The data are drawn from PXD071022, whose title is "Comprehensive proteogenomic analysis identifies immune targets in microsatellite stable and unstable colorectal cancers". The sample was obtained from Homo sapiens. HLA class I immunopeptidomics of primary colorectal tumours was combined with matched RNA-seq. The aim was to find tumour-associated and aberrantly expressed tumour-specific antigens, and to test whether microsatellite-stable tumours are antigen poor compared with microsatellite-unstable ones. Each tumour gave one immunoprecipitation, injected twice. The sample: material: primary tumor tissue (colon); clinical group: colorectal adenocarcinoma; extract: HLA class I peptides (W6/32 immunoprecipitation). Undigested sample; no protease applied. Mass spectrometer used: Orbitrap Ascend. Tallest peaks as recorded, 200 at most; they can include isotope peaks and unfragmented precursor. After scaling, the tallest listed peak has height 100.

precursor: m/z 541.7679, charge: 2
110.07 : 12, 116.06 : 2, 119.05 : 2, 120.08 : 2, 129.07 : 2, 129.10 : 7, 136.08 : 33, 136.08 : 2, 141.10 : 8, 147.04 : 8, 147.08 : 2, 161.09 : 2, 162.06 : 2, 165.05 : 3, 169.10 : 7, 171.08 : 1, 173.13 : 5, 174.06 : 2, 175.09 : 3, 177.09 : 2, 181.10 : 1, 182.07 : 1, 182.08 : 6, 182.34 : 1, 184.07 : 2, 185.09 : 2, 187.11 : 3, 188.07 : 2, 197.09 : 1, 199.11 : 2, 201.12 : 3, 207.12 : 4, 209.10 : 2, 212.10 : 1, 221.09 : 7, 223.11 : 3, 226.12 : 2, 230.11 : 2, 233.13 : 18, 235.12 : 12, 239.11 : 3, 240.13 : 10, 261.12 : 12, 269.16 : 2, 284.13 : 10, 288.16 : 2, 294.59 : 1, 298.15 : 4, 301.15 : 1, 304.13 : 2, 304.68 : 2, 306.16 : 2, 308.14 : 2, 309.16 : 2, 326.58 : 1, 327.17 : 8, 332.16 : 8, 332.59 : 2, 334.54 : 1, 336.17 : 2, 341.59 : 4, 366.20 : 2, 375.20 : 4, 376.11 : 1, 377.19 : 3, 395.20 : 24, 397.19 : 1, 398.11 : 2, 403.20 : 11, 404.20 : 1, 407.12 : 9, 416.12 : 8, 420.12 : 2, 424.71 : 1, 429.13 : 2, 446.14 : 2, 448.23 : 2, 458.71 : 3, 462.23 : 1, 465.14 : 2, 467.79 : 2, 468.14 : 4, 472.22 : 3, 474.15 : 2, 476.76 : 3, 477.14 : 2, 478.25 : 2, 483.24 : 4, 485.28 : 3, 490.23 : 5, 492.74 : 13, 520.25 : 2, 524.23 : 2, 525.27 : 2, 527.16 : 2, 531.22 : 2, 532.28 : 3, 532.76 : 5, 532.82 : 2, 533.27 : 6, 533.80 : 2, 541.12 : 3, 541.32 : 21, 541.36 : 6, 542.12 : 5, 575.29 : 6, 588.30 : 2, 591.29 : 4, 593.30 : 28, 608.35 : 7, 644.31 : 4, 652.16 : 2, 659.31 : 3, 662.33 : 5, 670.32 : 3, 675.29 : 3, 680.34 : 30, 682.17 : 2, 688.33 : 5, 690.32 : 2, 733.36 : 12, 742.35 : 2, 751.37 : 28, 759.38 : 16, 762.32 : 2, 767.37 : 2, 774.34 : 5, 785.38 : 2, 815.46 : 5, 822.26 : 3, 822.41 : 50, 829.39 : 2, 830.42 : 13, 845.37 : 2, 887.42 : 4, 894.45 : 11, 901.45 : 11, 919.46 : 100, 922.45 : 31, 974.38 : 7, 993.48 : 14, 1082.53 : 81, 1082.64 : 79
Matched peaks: 110.07: immonium H, 136.08: immonium Y, 141.10: int PA-CO, 161.09: y2, 169.10: int PA, 181.10: int PT-H2O, 185.09: int SP, 199.11: int PT, 207.12: int PH-CO, 209.10: int HA, 212.10: int AAS-H2O, 230.11: int AAS, 233.13: a2, 235.12: int PH, 240.13: int PAA, 261.12: b2, 298.15: y3, 306.16: int PHA, 327.17: int PAAS, 332.16: b3, 336.17: int TPH, 375.20: a4, 377.19: y4-H2O, 395.20: y4, 403.20: b4, 404.20: b4 isotope, 472.22: b5-H2O, 490.23: b5, 525.27: int PAASPT, 532.76: parent-H2O^2, 575.29: y6-H2O, 593.30: y6, 662.33: y7-H2O, 670.32: b7-H2O, 680.34: y7, 688.33: b7, 733.36: y8-H2O, 751.37: y8, 767.37: b8-H2O, 785.38: b8, 822.41: y9, 894.45: a9, 901.45: y10-H2O, 919.46: y10, 922.45: b9, 993.48: b10, 1082.53: parent
Top hit: YPAASPTPHAA - 0.99
Calculated mass: 1081.5193 Da; Bond coverage: 9 of 10; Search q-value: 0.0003; Protein match: Protein YIF1B (YIF1B, Q5BJH7); Taxon: Homo sapiens; Neutral mass: 1081.521 Da; Order not fixed by the main ion series: P6-T7